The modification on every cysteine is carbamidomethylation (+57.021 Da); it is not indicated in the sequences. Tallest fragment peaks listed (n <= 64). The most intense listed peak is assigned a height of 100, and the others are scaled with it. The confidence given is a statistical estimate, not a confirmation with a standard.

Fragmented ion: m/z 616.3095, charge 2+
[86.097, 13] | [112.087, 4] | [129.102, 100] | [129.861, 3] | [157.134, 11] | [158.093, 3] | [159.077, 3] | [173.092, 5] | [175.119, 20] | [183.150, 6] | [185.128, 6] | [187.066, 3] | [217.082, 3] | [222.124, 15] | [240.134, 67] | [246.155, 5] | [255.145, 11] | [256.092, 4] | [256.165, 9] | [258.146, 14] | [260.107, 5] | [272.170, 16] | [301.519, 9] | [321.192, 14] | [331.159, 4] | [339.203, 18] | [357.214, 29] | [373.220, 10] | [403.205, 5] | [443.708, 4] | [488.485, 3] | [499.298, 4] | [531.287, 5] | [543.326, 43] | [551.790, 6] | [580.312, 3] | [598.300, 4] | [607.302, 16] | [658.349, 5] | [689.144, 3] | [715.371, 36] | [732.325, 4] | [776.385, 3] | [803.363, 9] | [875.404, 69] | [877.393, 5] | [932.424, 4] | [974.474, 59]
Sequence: EKVCGDGLTPR, very strong, 99%
Modified residues: only the fixed ones | Formula: C50H86N16O18S | Monoisotopic mass: 1230.6027 Da | Precursor error: +1.4 ppm | Bonds covered: 9 of 10 | Protein: Geranylgeranyl reductase family protein (OGH68_21175, A0ABY6I9P1) | Observed mass: 1230.604 Da | Order not fixed by the main ion series: G7-L8
Assigned peaks:
| m/z | ion |
|---|---|
| 86.097 | immonium L/I |
| 112.087 | immonium R-NH3 |
| 158.093 | y1-NH3 |
| 175.119 | y1 |
| 240.134 | b2-H2O |
| 255.145 | y2-NH3 |
| 258.146 | b2 |
| 260.107 | int(VC) |
| 272.170 | y2 |
| 339.203 | b3-H2O |
| 357.214 | b3 |
| 373.220 | y3 |
| 543.326 | y5 |
| 551.790 | y10 2+ |
| 607.302 | p-H2O 2+ |
| 658.349 | y6 |
| 715.371 | y7 |
| 875.404 | y8 |
| 974.474 | y9 |

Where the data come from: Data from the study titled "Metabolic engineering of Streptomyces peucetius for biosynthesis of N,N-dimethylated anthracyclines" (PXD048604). Sample: Streptomyces peucetius subsp. caesius. The proteins had been digested by trypsin. Fragmentation by HCD; spectra measured on Q Exactive HF.